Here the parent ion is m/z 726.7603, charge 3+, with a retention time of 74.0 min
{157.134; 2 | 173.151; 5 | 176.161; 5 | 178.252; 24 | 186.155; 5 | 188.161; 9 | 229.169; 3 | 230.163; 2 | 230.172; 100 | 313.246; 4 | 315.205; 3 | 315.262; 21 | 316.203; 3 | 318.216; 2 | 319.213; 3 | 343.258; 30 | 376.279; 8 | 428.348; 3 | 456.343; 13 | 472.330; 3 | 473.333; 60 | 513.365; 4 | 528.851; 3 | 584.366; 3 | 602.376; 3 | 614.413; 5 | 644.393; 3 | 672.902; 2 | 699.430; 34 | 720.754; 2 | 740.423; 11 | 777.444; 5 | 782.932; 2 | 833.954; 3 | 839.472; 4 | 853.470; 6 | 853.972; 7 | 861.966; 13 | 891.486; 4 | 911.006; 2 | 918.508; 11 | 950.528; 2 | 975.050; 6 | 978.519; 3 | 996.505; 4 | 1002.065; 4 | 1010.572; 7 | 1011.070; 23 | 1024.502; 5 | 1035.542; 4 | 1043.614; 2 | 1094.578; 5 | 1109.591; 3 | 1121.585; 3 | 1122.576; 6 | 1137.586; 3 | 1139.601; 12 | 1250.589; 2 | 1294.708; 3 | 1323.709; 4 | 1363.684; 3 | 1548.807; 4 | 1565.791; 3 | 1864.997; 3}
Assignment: (+229.16)-LLGTM(+31.99)GGSGSK(+229.16)PEPK(+229.16) [fairly high, 90%]
Modified residues: a TMT 6/10/11-plex tag on the N-terminus, dioxidation on M5, a TMT 6/10/11-plex tag on K11 and a TMT 6/10/11-plex tag on K15 | Formula: C86[13C]12H167N20[15N]3O29S | Precursor error: +11.8 ppm | Intensity explained: 68% | Backbone bonds with an ion: 14 of 14 | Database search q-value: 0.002 | From protein: CheC, inhibitor of MCP methylation / FliN fusion protein (Dhaf_4142, B8FTQ8) | Order taken from the database: none
Identified fragments:
{157.134; 2 <n/a> | 173.151; 5 <n/a> | 176.161; 5 <n/a> | 178.252; 24 <n/a> | 186.155; 5 <n/a> | 188.161; 9 <n/a> | 229.169; 3 <n/a> | 230.163; 2 <n/a> | 230.172; 100 <cleaved tag> | 313.246; 4 <n/a> | 315.205; 3 <n/a> | 315.262; 21 <a1> | 316.203; 3 <n/a> | 318.216; 2 <n/a> | 319.213; 3 <n/a> | 343.258; 30 <b1> | 376.279; 8 <y1> | 428.348; 3 <a2> | 456.343; 13 <b2> | 472.330; 3 <n/a> | 473.333; 60 <y2> | 513.365; 4 <b3> | 528.851; 3 <y5^2> | 584.366; 3 <y3-H2O> | 602.376; 3 <y3> | 614.413; 5 <b4> | 644.393; 3 <y8^2> | 672.902; 2 <y9^2> | 699.430; 34 <y4> | 720.754; 2 <p-H2O^3> | 740.423; 11 <b11^2> | 777.444; 5 <b5> | 782.932; 2 <y11^2> | 833.954; 3 <n/a> | 839.472; 4 <n/a> | 853.470; 6 <b13^2> | 853.972; 7 <b13^2 13C> | 861.966; 13 <y13^2> | 891.486; 4 <b7> | 911.006; 2 <n/a> | 918.508; 11 <y14^2> | 950.528; 2 <a8> | 975.050; 6 <n/a> | 978.519; 3 <b8> | 996.505; 4 <n/a> | 1002.065; 4 <n/a> | 1010.572; 7 <n/a> | 1011.070; 23 <n/a> | 1024.502; 5 <n/a> | 1035.542; 4 <b9> | 1043.614; 2 <n/a> | 1094.578; 5 <a10> | 1109.591; 3 <n/a> | 1121.585; 3 <n/a> | 1122.576; 6 <b10> | 1137.586; 3 <n/a> | 1139.601; 12 <n/a> | 1250.589; 2 <n/a> | 1294.708; 3 <n/a> | 1323.709; 4 <n/a> | 1363.684; 3 <n/a> | 1548.807; 4 <n/a> | 1565.791; 3 <n/a> | 1864.997; 3 <n/a>}

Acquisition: This one is from Desulfitobacterium hafniense DCB-2. Conditions of this sample: strain: DCB-2; material: cells; extract: OFF-Gel peptide fraction; fraction: 11. Proteolytic enzyme: trypsin. Instrument and fragmentation method: Orbitrap Fusion Lumos, HCD.